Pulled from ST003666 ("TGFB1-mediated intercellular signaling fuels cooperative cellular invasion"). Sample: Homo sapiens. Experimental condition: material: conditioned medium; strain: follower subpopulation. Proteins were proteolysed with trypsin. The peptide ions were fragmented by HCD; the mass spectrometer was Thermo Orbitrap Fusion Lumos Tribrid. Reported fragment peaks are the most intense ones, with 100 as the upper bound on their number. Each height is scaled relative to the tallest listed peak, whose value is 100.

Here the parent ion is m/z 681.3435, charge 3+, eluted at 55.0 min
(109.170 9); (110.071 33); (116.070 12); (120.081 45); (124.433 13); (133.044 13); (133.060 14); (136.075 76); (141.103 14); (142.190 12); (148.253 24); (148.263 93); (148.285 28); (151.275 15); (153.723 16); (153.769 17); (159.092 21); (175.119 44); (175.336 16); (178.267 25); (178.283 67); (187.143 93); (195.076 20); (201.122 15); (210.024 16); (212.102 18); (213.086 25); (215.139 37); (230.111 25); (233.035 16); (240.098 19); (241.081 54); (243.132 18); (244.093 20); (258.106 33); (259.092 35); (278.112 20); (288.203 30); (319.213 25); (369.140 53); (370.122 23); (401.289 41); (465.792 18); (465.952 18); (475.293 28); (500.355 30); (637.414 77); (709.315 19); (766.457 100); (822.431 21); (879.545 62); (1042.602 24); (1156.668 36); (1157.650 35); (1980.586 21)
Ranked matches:
1) QEQEELENYIEHVLLR (prob. 99%)
Modified residues: none; Formula: C89H140N24O31; Bonds covered: 9 of 15; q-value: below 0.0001; Protein: Neurosecretory protein VGF (VGF, O15240); Position in protein: 598-613; Organism: Homo sapiens; Precursor neutral mass: 2041.009 Da; Specificity: one end was not made by the enzyme; Residues whose order the peaks leave open: Q1-E2, Q3-N8
Peak labels:
- 175.119: y1
- 288.203: y2
- 401.289: y3
- 500.355: y4
- 637.414: y5
- 319.213: y5^2
- 766.457: y6
- 879.545: y7
- 1042.602: y8
- 258.106: b2
- 240.098: b2-H2O
- 241.081: b2-NH3
- 369.140: b3-NH3
- 230.111: a2
- 215.139: internal-EL-CO
- 243.132: internal-EL
- 244.093: internal-EN
- 259.092: internal-EE
- 278.112: internal-NY
- 110.071: Imm-H
- 136.075: Imm-Y